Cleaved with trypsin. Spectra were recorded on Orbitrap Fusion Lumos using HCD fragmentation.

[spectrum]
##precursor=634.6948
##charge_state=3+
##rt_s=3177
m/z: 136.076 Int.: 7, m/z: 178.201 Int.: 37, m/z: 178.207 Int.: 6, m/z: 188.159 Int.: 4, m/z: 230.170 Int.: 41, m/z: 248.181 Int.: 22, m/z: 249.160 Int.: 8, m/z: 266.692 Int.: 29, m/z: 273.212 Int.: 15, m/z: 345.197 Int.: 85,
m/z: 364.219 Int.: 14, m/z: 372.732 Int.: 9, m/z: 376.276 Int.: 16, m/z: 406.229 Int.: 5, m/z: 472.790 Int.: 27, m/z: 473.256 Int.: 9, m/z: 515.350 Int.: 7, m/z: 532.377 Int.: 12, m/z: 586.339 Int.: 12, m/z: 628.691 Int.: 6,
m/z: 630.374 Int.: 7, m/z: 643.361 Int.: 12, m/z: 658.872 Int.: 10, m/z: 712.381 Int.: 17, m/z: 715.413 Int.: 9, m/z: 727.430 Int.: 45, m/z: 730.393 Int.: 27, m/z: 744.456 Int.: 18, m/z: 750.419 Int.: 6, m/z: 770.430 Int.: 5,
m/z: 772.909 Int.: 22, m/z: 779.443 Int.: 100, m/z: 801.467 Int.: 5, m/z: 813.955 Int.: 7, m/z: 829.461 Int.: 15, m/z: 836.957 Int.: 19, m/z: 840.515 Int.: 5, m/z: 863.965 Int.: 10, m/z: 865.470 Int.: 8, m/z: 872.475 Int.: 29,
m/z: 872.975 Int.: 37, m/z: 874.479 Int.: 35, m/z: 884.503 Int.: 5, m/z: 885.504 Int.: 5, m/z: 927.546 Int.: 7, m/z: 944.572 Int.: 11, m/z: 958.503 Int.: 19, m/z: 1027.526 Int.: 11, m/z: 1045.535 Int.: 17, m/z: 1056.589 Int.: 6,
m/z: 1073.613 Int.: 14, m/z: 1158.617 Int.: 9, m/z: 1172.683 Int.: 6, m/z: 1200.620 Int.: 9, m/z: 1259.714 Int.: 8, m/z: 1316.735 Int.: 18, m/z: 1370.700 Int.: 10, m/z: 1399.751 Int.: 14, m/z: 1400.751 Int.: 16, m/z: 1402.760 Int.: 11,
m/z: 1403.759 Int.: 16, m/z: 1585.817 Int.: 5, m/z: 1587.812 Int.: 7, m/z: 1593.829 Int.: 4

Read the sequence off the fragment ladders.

With m/z 634.6948 and charge 3+, the precursor has a neutral mass of 1901.063 Da.

Starting from water plus a proton (19.018), the y series reads from the C-terminus:
y1 376.276: +357.258 = K(+229.16)
y2 532.377: +156.101 = R
y4 744.456: +212.079 = a gap that could be D + P
y6 944.572: +200.116 = a gap that could be L/I + S, or T + V
y7 1073.613: +129.041 = E
y8 1172.683: +99.070 = V
y9 1259.714: +87.031 = S
y10 1316.735: +57.021 = G
Intact peptide (MH+) less the final y ion: 585.33 = a gap, left open

b ions in order from the N-terminus, measured from a proton (1.007):
b1 345.197: +344.190 = maybe D, after taking off the terminal +229.16
b 473.256: +128.059 = a gap that could be Q, or A + G
b 586.339: +113.083 = L/I
b 643.361: +57.022 = G
b 730.393: +87.032 = S
b 829.461: +99.068 = V
b 958.503: +129.042 = E
b 1045.535: +87.032 = S
b 1158.617: +113.082 = L/I
b 1370.700: +212.083 = a gap that could be D + P
Mass difference, last b ion to MH+ minus H2O: 513.36 = a gap that could be K(+229.16) + R

These singly charged ions give only part of the sequence: [344.190][128.059]LGSVESL[212.083]RK[TMT6plex]. L stands for leucine or isoleucine, which have the same mass.

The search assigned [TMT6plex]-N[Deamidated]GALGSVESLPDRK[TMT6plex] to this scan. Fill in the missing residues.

[TMT6plex]-N[Deamidated] weighs 344.190, for the gap of 344.190.
GA weighs 128.059, for the gap of 128.059.
PD weighs 212.080, for the gap of 212.083.
The whole peptide comes to 1901.062 Da, against 1901.063 measured.

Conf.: high, 99%
Peak annotations: 230.170 [tag ion] | 266.692 [y2^2+] | 345.197 [b1] | 364.219 [y4-NH3^2+] | 372.732 [y4^2+] | 376.276 [y1] | 472.790 [y6^2+] | 473.256 [b3] | 515.350 [y2-NH3] | 532.377 [y2] | 586.339 [b4] | 628.691 [precursor-H2O^3+] | 630.374 [y3-NH3] | 643.361 [b5] | 658.872 [y10^2+] | 712.381 [b6-H2O] | 715.413 [y11^2+] | 727.430 [y4-NH3] | 730.393 [b6] | 744.456 [y4] | 779.443 [y13^2+] | 801.467 [a7] | 829.461 [b7] | 840.515 [y5-NH3] | 927.546 [y6-NH3] | 944.572 [y6] | 958.503 [b8] | 1027.526 [b9-H2O] | 1045.535 [b9] | 1056.589 [y7-NH3] | 1073.613 [y7] | 1158.617 [b10] | 1172.683 [y8] | 1259.714 [y9] | 1316.735 [y10] | 1370.700 [b12]